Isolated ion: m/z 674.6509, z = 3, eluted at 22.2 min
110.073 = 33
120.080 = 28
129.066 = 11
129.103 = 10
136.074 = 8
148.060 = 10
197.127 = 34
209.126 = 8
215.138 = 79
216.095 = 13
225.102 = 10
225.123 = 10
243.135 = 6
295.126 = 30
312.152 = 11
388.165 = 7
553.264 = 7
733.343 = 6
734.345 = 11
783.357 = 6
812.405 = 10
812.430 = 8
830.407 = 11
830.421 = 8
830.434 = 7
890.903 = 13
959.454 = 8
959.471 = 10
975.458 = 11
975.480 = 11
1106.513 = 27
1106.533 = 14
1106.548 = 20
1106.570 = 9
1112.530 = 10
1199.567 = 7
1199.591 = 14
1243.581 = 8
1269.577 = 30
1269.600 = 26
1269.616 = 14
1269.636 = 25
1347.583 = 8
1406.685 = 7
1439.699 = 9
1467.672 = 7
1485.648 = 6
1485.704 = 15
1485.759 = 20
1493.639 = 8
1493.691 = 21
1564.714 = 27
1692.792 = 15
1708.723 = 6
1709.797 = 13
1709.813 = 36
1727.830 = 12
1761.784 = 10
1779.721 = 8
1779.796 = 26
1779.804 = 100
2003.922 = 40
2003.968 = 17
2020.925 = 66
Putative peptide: EISQASHYFERHLEFE
Estimated probability: 99%
Modifications: none
Formula: C91H128N24O29
Monoisotopic mass: 2020.9279 Da
Precursor mass error: +1.5 ppm
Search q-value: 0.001
Source protein: Interleukin-2 receptor subunit beta (IL2RB, P14784)
Organism: Homo sapiens
Precursor neutral mass: 2020.931 Da
Order not fixed by the main ion series: E1-I2, R11-H12, L13-E14
Fragment assignments:
y1 148.060
y2 295.126
y6 830.421
y7 959.454
y8 1106.533
y9 1269.600
y10 1406.685
y11 1493.691
y12 1564.714
y13 1692.792
y14 1779.804
b2 243.135
b12 1485.704
b14 1727.830
y6-H2O 812.405
y14-H2O 1761.784
b2-H2O 225.123
b3-H2O 312.152
b12-H2O 1467.672
b12-H2O 2+ 734.345
b14-H2O 1709.797
a2 215.138
internal-SQ 216.095
internal-SH 225.102
internal-SHY 388.165
immonium H 110.073
immonium F 120.080
immonium Y 136.074

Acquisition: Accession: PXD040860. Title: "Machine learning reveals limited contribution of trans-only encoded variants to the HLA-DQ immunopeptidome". Organism: Homo sapiens. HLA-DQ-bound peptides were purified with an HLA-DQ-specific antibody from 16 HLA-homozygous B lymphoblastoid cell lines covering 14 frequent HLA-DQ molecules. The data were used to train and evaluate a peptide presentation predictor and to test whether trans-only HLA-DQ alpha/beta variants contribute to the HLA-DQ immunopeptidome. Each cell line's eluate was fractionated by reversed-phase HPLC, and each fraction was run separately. Sample details: run type: fraction series; strain: IHW09100; material: HLA-homozygous B lymphoblastoid cells; medium: RPMI with 15% fetal bovine serum and sodium pyruvate; extract: HLA-DQ-bound peptides (SPVL3 antibody affinity eluate); fraction: RP-HPLC fraction 22. The peptides under study were measured in the absence of a protease digestion step. Instrument for these spectra: TripleTOF 5600.